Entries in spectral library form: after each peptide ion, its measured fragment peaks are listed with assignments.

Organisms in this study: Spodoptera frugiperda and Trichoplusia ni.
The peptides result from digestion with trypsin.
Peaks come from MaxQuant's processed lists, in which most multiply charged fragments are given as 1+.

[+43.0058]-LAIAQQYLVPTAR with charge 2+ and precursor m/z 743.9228
120.081 [116] / 129.102 [663] <a1> / 136.076 [111] <imm. Y> / 147.113 [136] / 157.097 [1478] <b1> / 157.133 [189] <internal-AI-CO> / 175.119 [717] <y1> / 183.150 [856] / 185.129 [650] <internal-AI> / 200.103 [425] <internal-AQ>
211.145 [584] / 228.134 [5215] <b2> / 248.159 [149] / 256.165 [161] <internal-AIA> / 257.125 [349] <internal-QQ> / 287.171 [100] / 292.130 [143] <internal-QY> / 299.062 [131] / 311.136 [148] / 313.186 [431] <internal-IAQ>
313.224 [809] <a3> / 328.161 [545] <internal-AQQ> / 341.218 [3708] <b3> / 362.205 [436] / 384.227 [172] <internal-AIAQ> / 403.162 [322] / 405.214 [151] <internal-QYL> / 412.255 [1979] <b4> / 426.243 [128] <y4-H2O> / 427.230 [793] <y4-NH3>
441.246 [187] <internal-IAQQ> / 444.257 [10000] <y4> / 475.288 [232] / 491.227 [165] <internal-AQQY> / 512.285 [369] / 516.248 [152] / 526.295 [140] <y5-NH3> / 533.272 [101] <internal-QQYL> / 540.316 [102] <b5> / 543.325 [3015] <y5>
576.182 [103] / 604.309 [341] / 656.411 [2256] <y6> / 668.379 [810] <b6> / 675.345 [335] / 689.264 [155] / 703.373 [122] / 712.811 [163] / 788.429 [309] / 819.474 [4316] <y7>
831.437 [1863] <b7> / 884.067 [100] / 930.505 [425] <y8-NH3> / 947.531 [4167] <y8> / 958.469 [136] / 1048.513 [143] / 1057.585 [593] <y9-H2O> / 1058.568 [980] <y9-NH3> / 1075.593 [3813] <y9> / 1077.613 [576]
1102.634 [130] / 1129.598 [588] <y10-NH3> / 1146.627 [7505] <y10> / 1163.531 [323] / 1164.562 [256] / 1259.693 [581] / 1276.621 [540] / 1330.766 [129] / 1351.613 [322] / 1382.593 [926]
1426.619 [1152] / 1442.626 [2230] / 1448.703 [2117] / 1487.664 [828]
Match confidence: good, 90%

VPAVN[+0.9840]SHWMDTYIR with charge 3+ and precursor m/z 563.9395
120.081 [1878] / 126.167 [1051] / 129.102 [2317] / 136.076 [6967] <imm. Y> / 141.102 [2701] <internal-PA-CO> / 159.092 [1665] <imm. W> / 165.583 [1376] / 169.097 [2095] <internal-PA> / 175.119 [1481] <y1> / 178.208 [3129]
183.150 [1745] / 201.125 [1920] / 255.942 [1439] / 259.109 [1421] / 365.643 [1423] / 375.639 [1546] / 383.194 [1999] <internal-PAVN[+0.9840]> / 476.005 [2612] / 522.117 [1804] / 530.918 [6602] <y13^3+>
531.586 [2093] / 533.311 [6978] / 547.231 [3080] / 552.315 [1680] <y4> / 604.776 [1876] <y9^2+> / 648.325 [5470] / 662.291 [1761] <y10^2+> / 667.347 [5723] <y5> / 711.829 [2928] <y11^2+> / 747.349 [8380] <y12^2+>
798.379 [3424] <y6> / 845.391 [1754] / 984.466 [10000] <y7>
Match confidence: firm, 98%

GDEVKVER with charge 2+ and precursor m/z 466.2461
120.080 [476] / 127.050 [359] / 129.102 [2646] / 136.076 [613] / 141.103 [396] / 145.060 [626] <a2> / 147.112 [347] / 147.385 [399] / 147.397 [1759] / 147.419 [829]
153.102 [475] / 173.056 [3066] <b2> / 175.119 [2499] <y1> / 178.234 [1094] / 183.111 [437] / 185.165 [667] / 190.053 [742] / 201.125 [448] / 213.162 [415] / 228.170 [490] <internal-VK>
238.006 [339] / 266.166 [433] <y4^2+> / 302.099 [3748] <b3> / 304.165 [645] <y2> / 315.700 [566] <y5^2+> / 361.024 [394] / 363.027 [605] / 380.218 [439] <y6^2+> / 403.231 [5732] <y3> / 433.084 [481]
437.736 [1732] <y7^2+> / 531.326 [10000] <y4> / 630.398 [4402] <y5> / 717.397 [2024] / 718.388 [409] / 741.425 [3899] <y6-H2O> / 759.439 [1548] <y6>
Match confidence: firm, 99%

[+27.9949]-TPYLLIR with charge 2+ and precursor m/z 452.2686
120.081 [122] / 124.076 [370] / 136.076 [595] <imm. Y> / 142.087 [789] / 152.071 [207] / 156.115 [155] / 158.093 [580] <y1-NH3> / 170.081 [404] / 175.119 [3367] <y1> / 178.209 [336]
181.097 [1338] / 187.144 [162] / 199.108 [3972] <a2> / 199.181 [361] <internal-LL-CO> / 209.092 [2069] <b2-H2O> / 215.139 [112] / 227.103 [3755] <b2> / 227.176 [521] <internal-LL> / 233.128 [1914] <internal-PY-CO> / 261.124 [859] <internal-PY>
271.177 [1146] <y2-NH3> / 277.155 [197] <internal-YL> / 288.204 [1663] <y2> / 334.176 [145] / 344.161 [1010] / 362.173 [824] <a3> / 372.156 [1051] <b3-H2O> / 374.208 [116] <internal-PYL> / 384.262 [140] <y3-NH3> / 390.166 [3403] <b3>
401.288 [4297] <y3> / 401.347 [120] / 457.252 [132] / 475.261 [388] / 485.241 [331] <b4-H2O> / 487.289 [105] <internal-PYLL> / 503.251 [2720] <b4> / 503.327 [133] <internal-YLLI> / 514.372 [8247] <y4> / 588.341 [111] <a5>
616.338 [370] <b5> / 635.930 [103] / 677.436 [6143] <y5> / 734.456 [1967] / 774.489 [6392] <y6> / 885.518 [1478] / 903.531 [10000] <p>
Match confidence: good, 90%

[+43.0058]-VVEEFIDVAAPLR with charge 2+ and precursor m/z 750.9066
120.081 [1697] <imm. F> / 143.082 [3081] <b1> / 158.966 [782] / 174.058 [1709] / 183.144 [892] / 199.177 [1059] / 229.118 [1683] <internal-VE> / 242.150 [4390] <b2> / 259.092 [1852] <internal-EE> / 298.808 [1015]
303.102 [5288] / 358.160 [6206] <internal-VEE> / 371.194 [6279] <b3> / 376.463 [974] / 385.257 [6016] <y3> / 451.179 [1111] / 456.291 [7891] <y4> / 500.234 [6797] <b4> / 505.219 [1262] / 527.331 [5972] <y5>
626.401 [4626] <y6> / 628.781 [1103] / 634.675 [1094] / 647.311 [3474] <b5> / 741.422 [10000] <y7> / 854.512 [6968] <y8> / 855.503 [2100] / 1001.579 [8213] <y9> / 1125.016 [1076] / 1130.621 [5513] <y10>
1259.668 [3967] <y11>
Match confidence: good, 90%